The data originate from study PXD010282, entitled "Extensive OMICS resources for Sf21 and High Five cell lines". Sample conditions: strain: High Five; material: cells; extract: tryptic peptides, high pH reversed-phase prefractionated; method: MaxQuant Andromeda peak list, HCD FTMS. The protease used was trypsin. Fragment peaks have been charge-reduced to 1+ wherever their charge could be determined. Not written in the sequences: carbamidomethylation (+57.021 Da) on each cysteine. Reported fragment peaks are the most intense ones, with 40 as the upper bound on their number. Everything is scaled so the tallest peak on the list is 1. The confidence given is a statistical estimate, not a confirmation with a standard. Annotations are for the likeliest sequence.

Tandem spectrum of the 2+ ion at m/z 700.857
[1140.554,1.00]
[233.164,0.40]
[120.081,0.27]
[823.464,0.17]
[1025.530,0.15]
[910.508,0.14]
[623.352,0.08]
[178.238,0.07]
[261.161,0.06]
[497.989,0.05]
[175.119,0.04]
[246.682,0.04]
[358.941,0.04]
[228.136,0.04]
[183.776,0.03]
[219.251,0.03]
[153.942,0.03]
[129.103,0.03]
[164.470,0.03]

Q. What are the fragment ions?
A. 175.119 -> y1, 623.352 -> y5, 823.464 -> y7, 910.508 -> y8, 1025.530 -> y9, 1140.554 -> y10, 261.161 -> b2, 233.164 -> a2, 120.081 -> immonium F

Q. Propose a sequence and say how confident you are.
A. FIDDSSLSITFR - confident

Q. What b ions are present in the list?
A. b2.

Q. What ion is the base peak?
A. At m/z 1140.554: y10, corresponding to the last 10 residues (DDSSLSITFR), charge 1+.

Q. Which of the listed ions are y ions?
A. y1, y5, y7, y8, y9 and y10.

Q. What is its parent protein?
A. phosphoinositide 5-phosphatase (LOC113497272, A0A7E5VW39, Trichoplusia ni), residues 917 to 928.